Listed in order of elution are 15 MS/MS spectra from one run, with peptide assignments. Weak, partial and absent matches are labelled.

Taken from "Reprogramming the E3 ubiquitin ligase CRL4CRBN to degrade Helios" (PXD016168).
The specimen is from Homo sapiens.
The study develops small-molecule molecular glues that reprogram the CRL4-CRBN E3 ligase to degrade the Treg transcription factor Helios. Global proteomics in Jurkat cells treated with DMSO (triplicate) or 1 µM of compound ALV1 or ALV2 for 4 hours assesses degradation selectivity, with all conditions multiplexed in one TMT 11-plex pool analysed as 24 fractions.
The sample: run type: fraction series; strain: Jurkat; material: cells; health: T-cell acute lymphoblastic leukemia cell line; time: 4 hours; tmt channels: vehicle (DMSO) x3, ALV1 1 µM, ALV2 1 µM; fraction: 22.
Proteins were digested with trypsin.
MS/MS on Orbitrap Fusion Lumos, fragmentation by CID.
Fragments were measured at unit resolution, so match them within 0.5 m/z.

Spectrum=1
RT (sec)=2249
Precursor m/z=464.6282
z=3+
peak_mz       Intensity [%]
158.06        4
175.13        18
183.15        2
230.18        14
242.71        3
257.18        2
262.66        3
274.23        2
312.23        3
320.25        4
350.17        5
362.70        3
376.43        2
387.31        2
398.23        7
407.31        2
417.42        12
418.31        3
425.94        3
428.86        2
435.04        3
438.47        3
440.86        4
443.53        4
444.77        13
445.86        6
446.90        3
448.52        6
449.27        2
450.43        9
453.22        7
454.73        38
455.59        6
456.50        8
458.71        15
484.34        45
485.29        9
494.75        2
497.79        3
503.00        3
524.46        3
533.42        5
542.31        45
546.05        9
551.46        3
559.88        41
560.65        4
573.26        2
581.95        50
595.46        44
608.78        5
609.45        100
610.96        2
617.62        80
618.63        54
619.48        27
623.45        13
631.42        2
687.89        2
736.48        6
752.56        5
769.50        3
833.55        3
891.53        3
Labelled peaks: none
Proposed sequence: not identified
Neutral mass: 1390.863 Da

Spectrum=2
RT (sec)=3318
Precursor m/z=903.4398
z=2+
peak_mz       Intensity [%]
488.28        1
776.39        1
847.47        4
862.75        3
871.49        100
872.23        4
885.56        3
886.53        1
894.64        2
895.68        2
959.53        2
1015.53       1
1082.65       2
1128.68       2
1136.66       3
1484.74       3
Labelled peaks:
- y8+, 959.53
- b2+, 488.28
- b4+, 776.39
- b5+, 847.47
- b7+, 1015.53
- b8+, 1128.68
- b11+, 1484.74
- prec-H2O++, 894.64
Proposed sequence: (tmt)-EEQC(cam)APALNLEM(ox)R
Estimated confidence: 90%
Source protein: Guanine nucleotide exchange factor subunit RIC1 (RIC1, Q4ADV7) | Neutral mass: 1804.865 Da

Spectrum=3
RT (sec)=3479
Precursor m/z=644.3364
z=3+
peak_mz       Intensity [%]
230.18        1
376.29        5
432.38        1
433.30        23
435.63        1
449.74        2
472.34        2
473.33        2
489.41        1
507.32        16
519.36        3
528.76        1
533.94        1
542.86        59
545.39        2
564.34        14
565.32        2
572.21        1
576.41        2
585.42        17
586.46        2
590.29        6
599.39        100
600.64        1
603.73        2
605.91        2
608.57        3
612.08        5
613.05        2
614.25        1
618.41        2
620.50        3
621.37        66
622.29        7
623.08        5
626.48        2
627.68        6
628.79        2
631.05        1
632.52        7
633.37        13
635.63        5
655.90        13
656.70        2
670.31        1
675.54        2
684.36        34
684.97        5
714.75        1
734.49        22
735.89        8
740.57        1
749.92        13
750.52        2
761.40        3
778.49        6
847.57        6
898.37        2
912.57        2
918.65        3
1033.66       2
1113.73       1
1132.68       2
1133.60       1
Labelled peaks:
- y1+, 376.29
- y2+, 433.30
- y3+, 564.34
- y4+, 621.37
- y5+, 734.49
- y6+, 847.57
- y7+, 918.65
- y8+, 1033.66
- b5+, 761.40
- b6++, 449.74
- b7++, 507.32
- b8++, 542.86
- b9++, 599.39
- b10++, 655.90
- b11++, 684.36
- b12++, 749.92
- b13++, 778.49
- b9-H2O++, 590.29
- y3+ 13C, 565.32
- y4+ 13C, 622.29
Proposed sequence: (tmt)-GSEEEHDALIGMGK(tmt)
Estimated confidence: 99%
Source protein: Trinucleotide repeat-containing gene 18 protein (TNRC18, O15417) | Neutral mass: 1929.987 Da

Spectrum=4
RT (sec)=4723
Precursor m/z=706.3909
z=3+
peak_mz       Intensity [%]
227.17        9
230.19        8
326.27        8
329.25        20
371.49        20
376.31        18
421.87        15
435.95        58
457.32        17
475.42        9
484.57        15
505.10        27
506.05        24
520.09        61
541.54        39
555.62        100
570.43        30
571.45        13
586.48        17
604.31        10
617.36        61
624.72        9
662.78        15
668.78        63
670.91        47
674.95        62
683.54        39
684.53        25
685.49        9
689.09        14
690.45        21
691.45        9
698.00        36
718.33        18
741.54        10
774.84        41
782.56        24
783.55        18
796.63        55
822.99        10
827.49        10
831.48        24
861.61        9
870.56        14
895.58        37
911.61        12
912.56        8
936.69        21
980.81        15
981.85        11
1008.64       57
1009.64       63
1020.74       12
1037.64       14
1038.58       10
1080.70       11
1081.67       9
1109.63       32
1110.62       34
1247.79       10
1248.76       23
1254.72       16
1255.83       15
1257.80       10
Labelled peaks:
- y3+, 329.25
- y4+, 457.32
- y5+, 570.43
- y6+, 683.54
- y7+, 782.56
- y8+, 911.61
- y9+, 1008.64
- y9++, 505.10
- y12+, 1247.79
- y12++, 624.72
- y13++, 689.09
- b4+, 741.54
- b4++, 371.49
- b5+, 870.56
- b5++, 435.95
- b6++, 484.57
- b7++, 520.09
- b8+, 1109.63
- b8++, 555.62
- b10++, 668.78
- b12++, 774.84
- y5+ 13C, 571.45
- y8+ 13C, 912.56
Proposed sequence: (tmt)-REPEEPAAPEVLLQPGR
Estimated confidence: 99%
Source protein: DENN domain-containing protein 11 (DENND11, A4D1U4) | Neutral mass: 2116.151 Da

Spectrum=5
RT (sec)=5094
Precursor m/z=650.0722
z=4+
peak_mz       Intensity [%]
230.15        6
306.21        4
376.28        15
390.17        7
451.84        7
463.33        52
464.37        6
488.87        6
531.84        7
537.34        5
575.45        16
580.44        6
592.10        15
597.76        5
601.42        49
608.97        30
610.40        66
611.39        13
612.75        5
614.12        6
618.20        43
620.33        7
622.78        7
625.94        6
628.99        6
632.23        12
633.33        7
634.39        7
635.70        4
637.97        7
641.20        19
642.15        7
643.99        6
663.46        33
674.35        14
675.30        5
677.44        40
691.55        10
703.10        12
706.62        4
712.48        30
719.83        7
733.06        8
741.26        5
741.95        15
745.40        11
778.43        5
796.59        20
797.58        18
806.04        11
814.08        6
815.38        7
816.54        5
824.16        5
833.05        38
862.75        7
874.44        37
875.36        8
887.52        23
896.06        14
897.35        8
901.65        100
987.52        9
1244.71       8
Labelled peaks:
- y1+, 376.28
- y2+, 463.33
- y3+, 610.40
- y4+, 796.59
- y7++, 580.44
- y8++, 608.97
- y9++, 677.44
- y10++, 741.95
- y11++, 806.04
- y12+++, 575.45
- b4+, 674.35
- b5+, 745.40
- b6+, 874.44
- b7+, 987.52
- b9+, 1244.71
- b9++, 622.78
- b10++, 691.55
- b11++, 719.83
- b13++, 833.05
- b14++, 901.65
- b14+++, 601.42
- b15+++, 663.46
- b16+++, 712.48
- y4-H2O+, 778.43
- y2+ 13C, 464.37
- y3+ 13C, 611.39
- b4+ 13C, 675.30
- b6+ 13C, 875.36
Proposed sequence: (tmt)-EEGEAEIQEHGPEHWFSK(tmt)
Estimated confidence: 99%
Source protein: HUWE1-associated protein modifying stress responses 1 (HAPSTR1, Q14CZ0) | Neutral mass: 2596.260 Da

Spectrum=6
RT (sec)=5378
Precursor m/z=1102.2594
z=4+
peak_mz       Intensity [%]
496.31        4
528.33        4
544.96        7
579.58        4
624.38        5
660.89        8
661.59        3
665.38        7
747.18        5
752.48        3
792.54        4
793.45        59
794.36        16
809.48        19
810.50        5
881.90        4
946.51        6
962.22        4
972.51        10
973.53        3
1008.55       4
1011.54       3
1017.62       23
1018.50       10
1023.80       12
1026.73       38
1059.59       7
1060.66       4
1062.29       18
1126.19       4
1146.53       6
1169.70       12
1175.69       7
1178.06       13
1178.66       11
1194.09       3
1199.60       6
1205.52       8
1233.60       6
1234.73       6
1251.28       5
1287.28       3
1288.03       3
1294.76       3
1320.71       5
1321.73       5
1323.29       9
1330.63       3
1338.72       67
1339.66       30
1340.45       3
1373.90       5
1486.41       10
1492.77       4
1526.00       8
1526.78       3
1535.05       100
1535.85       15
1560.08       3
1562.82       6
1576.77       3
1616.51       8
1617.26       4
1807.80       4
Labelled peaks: none
Proposed sequence: no confident match
Neutral mass: 4405.008 Da

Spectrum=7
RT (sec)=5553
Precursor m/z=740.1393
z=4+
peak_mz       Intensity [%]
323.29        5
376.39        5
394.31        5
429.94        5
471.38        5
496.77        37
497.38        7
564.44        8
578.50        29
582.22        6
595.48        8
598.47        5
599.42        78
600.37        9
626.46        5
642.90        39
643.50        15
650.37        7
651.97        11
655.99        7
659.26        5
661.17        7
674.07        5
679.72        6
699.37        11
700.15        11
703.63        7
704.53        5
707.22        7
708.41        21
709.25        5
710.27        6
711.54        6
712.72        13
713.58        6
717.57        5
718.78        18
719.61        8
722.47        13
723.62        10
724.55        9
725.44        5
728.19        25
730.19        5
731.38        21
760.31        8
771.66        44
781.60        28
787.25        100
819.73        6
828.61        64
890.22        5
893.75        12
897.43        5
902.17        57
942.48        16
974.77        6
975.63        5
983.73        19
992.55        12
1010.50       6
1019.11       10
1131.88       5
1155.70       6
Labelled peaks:
- y12++, 642.90
- y13++, 699.37
- y15++, 771.66
- y16++, 828.61
- y17++, 902.17
- y18++, 983.73
- y19++, 1019.11
- y20+++, 722.47
- y22+++, 787.25
- b3+, 471.38
- b4+, 599.42
- b8+, 992.55
- b8++, 496.77
- b9+, 1155.70
- b9++, 578.50
- b10++, 651.97
- b4+ 13C, 600.37
Proposed sequence: (tmt)-GLAQPPQAYFNGSLPPQTVGHQAHGR
Estimated confidence: 90%
Source protein: mRNA-decapping enzyme 1B (DCP1B, Q8IZD4) | Neutral mass: 2956.528 Da

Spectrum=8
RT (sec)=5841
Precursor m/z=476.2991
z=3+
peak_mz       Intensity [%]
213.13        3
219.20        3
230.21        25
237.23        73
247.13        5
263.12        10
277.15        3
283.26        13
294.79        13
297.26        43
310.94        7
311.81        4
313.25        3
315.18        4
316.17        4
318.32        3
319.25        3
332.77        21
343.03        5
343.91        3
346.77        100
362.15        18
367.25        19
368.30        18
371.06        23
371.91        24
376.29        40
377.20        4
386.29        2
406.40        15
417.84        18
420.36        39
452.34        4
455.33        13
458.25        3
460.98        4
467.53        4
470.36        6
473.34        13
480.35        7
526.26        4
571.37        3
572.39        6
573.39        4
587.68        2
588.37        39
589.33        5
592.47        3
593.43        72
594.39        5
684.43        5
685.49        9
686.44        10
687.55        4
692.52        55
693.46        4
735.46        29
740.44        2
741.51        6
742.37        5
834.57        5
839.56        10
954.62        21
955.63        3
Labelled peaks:
- y1+, 376.29
- y2+, 473.34
- y2++, 237.23
- y3+, 588.37
- y3++, 294.79
- y4+, 735.46
- y5+, 834.57
- y5++, 417.84
- b1+, 367.25
- b2+, 480.35
- b3+, 593.43
- b3++, 297.26
- b4+, 692.52
- b4++, 346.77
- b5+, 839.56
- b5++, 420.36
- b6+, 954.62
- y2-H2O+, 455.33
- y3-NH3+, 571.37
- a2+, 452.34
- y1+ 13C, 377.20
- y3+ 13C, 589.33
- b3+ 13C, 594.39
- b4+ 13C, 693.46
- b6+ 13C, 955.63
Proposed sequence: (tmt)-HILVFDPK(tmt)
Estimated confidence: 99%
Source protein: Kinesin-like protein KIF18A (KIF18A, Q8NI77) | Neutral mass: 1425.875 Da

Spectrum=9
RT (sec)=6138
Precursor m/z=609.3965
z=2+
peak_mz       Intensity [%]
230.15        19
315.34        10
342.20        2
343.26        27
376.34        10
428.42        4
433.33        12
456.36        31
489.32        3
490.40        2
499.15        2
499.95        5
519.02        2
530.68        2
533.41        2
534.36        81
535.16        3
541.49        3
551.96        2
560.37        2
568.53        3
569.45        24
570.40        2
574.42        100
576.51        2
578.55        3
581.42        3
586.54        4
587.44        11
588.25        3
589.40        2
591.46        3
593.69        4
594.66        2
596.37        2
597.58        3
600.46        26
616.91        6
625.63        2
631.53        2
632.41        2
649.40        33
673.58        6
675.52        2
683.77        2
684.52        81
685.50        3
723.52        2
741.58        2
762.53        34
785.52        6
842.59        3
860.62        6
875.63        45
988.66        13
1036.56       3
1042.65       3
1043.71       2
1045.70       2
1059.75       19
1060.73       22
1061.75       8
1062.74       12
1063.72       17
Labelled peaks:
- y1+, 376.34
- y2+, 433.33
- y3+, 534.36
- y4+, 649.40
- y5+, 762.53
- y6+, 875.63
- b1+, 343.26
- b2+, 456.36
- b3+, 569.45
- b4+, 684.52
- b5+, 785.52
- b6+, 842.59
- y4-H2O+, 631.53
- a1+, 315.34
- a2+, 428.42
- a3+, 541.49
- prec-H2O++, 600.46
- b3+ 13C, 570.40
- b4+ 13C, 685.50
Proposed sequence: (tmt)-LLLDTGK(tmt)
Estimated confidence: 99%
Source protein: Tyrosine-protein kinase ITK/TSK (ITK, Q08881) | Neutral mass: 1216.778 Da

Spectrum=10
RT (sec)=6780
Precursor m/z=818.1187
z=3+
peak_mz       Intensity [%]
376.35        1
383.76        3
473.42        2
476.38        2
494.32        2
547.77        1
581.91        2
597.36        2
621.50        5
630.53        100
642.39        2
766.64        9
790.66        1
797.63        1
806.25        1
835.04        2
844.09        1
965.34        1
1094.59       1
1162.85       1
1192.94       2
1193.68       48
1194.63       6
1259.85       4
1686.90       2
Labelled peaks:
- y1+, 376.35
- y2+, 473.42
- y5+, 766.64
- y5++, 383.76
- y9+, 1162.85
- y10+, 1259.85
- y10++, 630.53
- b4+, 642.39
- b8+, 1094.59
- b9+, 1193.68
- b9++, 597.36
- b14+, 1686.90
- y10-H2O++, 621.50
- b14-H2O++, 835.04
- b9+ 13C, 1194.63
Proposed sequence: (tmt)-EGPEPPEEVPPPTTPPVPK(tmt)
Estimated confidence: 90%
Source protein: Protein PRRC2A (PRRC2A, P48634) | Neutral mass: 2451.334 Da

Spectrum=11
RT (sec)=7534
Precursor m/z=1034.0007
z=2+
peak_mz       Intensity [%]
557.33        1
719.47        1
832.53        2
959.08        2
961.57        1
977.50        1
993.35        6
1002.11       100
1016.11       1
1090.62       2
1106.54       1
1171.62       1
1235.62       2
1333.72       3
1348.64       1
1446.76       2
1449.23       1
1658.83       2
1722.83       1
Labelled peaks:
- y6+, 719.47
- y7+, 832.53
- y9+, 1090.62
- y11+, 1333.72
- b6+, 977.50
- b7+, 1106.54
- b8+, 1235.62
- b9+, 1348.64
Proposed sequence: (tmt)-DM(ox)EINEEELTGC(cam)ILR
Estimated confidence: 90%
Source protein: ATPase family gene 2 protein homolog A (AFG2A, Q8NB90) | Neutral mass: 2065.987 Da

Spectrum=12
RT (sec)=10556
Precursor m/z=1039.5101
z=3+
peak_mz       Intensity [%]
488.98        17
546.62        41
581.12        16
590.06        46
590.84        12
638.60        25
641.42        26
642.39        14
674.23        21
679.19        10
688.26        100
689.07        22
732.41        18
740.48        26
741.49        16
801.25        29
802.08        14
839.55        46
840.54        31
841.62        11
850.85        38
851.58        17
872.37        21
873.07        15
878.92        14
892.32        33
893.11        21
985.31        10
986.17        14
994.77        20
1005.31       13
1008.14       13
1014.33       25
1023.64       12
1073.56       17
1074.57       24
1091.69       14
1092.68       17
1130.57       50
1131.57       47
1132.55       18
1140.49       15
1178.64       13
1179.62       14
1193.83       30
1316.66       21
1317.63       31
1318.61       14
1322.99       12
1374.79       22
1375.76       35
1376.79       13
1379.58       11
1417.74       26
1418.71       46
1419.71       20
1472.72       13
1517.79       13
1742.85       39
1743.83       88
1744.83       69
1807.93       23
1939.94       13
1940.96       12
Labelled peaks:
- y5+, 732.41
- y8+, 1073.56
- y9+, 1130.57
- y10+, 1316.66
- y11+, 1417.74
- y14+, 1742.85
- y14++, 872.37
- b5+, 641.42
- b6+, 740.48
- b7+, 839.55
- b9+, 1091.69
- b9++, 546.62
- b10+, 1178.64
- b10++, 590.06
- b11++, 638.60
- b12+, 1374.79
- b12++, 688.26
- b14++, 801.25
- b15++, 850.85
- b16-H2O++, 892.32
- b17-H2O++, 985.31
- b8++ or y7++, 488.98
- b5+ 13C, 642.39
- b6+ 13C, 741.49
- b7+ 13C, 840.54
Proposed sequence: (tmt)-GGPAEVVHDSPVPEVTWGPEDEELWR
Estimated confidence: 99%
Source protein: Sterol regulatory element-binding protein cleavage-activating protein (SCAP, Q12770) | Neutral mass: 3115.508 Da

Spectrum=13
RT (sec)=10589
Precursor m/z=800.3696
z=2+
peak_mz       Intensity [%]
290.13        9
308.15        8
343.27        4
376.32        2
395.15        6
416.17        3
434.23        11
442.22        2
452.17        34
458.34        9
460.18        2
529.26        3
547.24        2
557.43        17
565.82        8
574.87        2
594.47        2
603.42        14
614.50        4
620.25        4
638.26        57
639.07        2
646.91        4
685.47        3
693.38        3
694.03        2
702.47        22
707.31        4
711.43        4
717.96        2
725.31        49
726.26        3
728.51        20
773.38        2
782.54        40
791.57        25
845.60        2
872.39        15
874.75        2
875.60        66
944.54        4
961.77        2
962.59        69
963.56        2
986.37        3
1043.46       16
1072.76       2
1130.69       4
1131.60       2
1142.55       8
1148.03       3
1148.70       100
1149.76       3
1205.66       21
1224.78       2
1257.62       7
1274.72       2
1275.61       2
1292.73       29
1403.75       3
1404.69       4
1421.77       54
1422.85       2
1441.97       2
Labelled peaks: none
Proposed sequence: not identified
Neutral mass: 1598.725 Da

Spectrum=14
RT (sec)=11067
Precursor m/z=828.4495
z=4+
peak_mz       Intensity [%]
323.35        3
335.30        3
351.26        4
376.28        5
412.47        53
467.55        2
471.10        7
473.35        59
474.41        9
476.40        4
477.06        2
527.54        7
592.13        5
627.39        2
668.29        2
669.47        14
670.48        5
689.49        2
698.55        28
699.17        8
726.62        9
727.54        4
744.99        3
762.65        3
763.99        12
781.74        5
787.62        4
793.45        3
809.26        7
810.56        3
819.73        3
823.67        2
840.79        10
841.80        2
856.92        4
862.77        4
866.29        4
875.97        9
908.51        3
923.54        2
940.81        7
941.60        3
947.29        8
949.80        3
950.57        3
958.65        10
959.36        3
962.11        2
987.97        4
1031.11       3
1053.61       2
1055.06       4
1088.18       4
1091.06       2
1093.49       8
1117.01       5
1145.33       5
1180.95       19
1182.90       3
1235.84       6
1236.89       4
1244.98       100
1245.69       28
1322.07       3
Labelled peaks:
- y1+, 376.28
- y2+, 473.35
- y4+, 669.47
- y5+, 726.62
- y6+, 823.67
- y6++, 412.47
- y17++, 958.65
- b4+, 627.39
- b5+, 698.55
- b7+, 940.81
- b8+, 1053.61
- b9+, 1182.90
- b14++, 840.79
- b16++, 962.11
- b18++, 1088.18
- b20++, 1145.33
- b21++, 1180.95
- b22++, 1244.98
- b6-NH3+, 810.56
- y2+ 13C, 474.41
- y4+ 13C, 670.48
- y5+ 13C, 727.54
Proposed sequence: (tmt)-QVAVAELLENVGQVNEHDGGAQPGPVPK(tmt)
Estimated confidence: 99%
Source protein: Wolframin (WFS1, O76024) | Neutral mass: 3309.769 Da

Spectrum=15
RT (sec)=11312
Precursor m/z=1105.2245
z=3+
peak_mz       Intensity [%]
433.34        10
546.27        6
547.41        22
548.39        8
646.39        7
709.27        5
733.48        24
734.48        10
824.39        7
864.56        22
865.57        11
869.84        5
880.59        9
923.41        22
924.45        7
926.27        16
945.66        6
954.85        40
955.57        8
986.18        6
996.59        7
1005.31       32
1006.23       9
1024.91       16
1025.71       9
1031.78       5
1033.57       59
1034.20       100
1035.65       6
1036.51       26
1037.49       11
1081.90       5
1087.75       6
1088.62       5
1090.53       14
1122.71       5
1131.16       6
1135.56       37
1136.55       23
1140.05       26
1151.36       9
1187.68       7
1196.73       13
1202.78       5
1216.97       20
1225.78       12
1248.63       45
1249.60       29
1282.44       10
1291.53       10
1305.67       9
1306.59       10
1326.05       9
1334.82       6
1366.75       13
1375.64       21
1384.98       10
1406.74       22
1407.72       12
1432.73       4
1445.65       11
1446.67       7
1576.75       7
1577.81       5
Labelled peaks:
- y2+, 433.34
- y3+, 547.41
- y4+, 646.39
- y5+, 733.48
- y6+, 864.56
- y15++, 926.27
- y16++, 954.85
- y17++, 1005.31
- y18++, 1033.57
- y19++, 1090.53
- y24++, 1384.98
- b4+, 546.27
- b5+, 709.27
- b6+, 824.39
- b7+, 923.41
- b8+, 1036.51
- b9+, 1135.56
- b10+, 1248.63
- b11+, 1305.67
- b12+, 1406.74
- b14+, 1576.75
- b22++, 1225.78
- b23++, 1291.53
- b24++, 1334.82
- y16-H2O++, 945.66
- b13-H2O+, 1445.65
- b18-H2O++, 1031.78
- b23-H2O++, 1282.44
- y3+ 13C, 548.39
- y5+ 13C, 734.48
- y6+ 13C, 865.57
- b7+ 13C, 924.45
- b8+ 13C, 1037.49
- b9+ 13C, 1136.55
- b10+ 13C, 1249.60
- b12+ 13C, 1407.72
- b14+ 13C, 1577.81
Proposed sequence: (ac)-MNEEYDVIVLGTGLTEC(cam)ILSGIMSVNGK(tmt)
Estimated confidence: 99%
Source protein: Rab GDP dissociation inhibitor beta (GDI2, P50395) | Neutral mass: 3312.652 Da